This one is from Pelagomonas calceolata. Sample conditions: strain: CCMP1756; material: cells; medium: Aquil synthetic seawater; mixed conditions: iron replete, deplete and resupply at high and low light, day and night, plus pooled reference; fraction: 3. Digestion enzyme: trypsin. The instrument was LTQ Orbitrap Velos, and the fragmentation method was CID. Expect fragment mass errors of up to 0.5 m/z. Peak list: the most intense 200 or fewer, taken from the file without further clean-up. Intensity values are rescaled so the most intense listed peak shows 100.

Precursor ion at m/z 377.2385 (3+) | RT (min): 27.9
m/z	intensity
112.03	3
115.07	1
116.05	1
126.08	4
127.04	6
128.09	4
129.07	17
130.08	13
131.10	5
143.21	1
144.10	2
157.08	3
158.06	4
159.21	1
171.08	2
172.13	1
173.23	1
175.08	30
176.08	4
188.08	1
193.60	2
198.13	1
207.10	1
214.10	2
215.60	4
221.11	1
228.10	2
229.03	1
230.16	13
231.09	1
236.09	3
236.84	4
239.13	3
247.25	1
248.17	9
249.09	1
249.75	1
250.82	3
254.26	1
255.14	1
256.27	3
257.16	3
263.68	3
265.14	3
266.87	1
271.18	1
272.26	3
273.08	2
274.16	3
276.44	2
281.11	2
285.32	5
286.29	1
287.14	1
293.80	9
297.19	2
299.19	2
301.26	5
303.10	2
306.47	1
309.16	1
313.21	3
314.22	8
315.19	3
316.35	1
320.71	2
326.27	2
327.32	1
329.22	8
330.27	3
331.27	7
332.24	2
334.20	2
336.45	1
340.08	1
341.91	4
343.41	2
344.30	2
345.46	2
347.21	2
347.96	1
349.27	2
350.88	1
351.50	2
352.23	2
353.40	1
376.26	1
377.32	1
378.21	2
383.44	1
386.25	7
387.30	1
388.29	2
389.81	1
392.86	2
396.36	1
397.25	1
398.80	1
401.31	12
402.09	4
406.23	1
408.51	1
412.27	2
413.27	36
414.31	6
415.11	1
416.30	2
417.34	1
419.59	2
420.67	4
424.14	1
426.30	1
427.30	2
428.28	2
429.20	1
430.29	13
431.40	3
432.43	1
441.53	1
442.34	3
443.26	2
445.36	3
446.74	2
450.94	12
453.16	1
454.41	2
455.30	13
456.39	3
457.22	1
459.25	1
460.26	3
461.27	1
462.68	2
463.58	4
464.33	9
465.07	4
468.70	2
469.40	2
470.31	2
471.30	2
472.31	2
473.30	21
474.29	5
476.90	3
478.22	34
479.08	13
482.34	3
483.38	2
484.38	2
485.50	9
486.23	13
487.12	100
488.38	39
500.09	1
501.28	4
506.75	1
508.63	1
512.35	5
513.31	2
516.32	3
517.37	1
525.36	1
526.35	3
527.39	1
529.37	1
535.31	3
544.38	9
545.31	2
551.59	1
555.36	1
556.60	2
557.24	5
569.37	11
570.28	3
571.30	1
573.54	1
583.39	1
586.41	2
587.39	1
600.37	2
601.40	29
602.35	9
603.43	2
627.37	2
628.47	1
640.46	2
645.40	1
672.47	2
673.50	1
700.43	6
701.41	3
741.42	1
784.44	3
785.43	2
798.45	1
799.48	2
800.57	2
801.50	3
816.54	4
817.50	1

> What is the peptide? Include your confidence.
[TMT6plex]-VGSAGVVRR, probability 99%

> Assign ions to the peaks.
y(1) (175.08), y(5)²⁺ (293.80), y(2)-NH3 (314.22), b(1) or y(6)²⁺ (329.22), y(2) (331.27), b(2) (386.25), b(2) iso1 (387.30), y(8)²⁺ (401.31), y(3)-NH3 (413.27), y(3)-NH3 iso1 (414.31), y(3) (430.29), y(3) iso1 (431.40), b(3)-H2O (455.30), b(3)-H2O iso1 (456.39), b(3) (473.30), b(3) iso1 (474.29), b(8)²⁺ (478.22), b(4) (544.38), b(4) iso1 (545.31), y(5)-NH3 (569.37), y(5)-NH3 iso1 (570.28), y(5) (586.41), y(5) iso1 (587.39), b(5) (601.40), b(5) iso1 (602.35), b(6) (700.43), b(6) iso1 (701.41), b(7) (799.48), y(8) (801.50)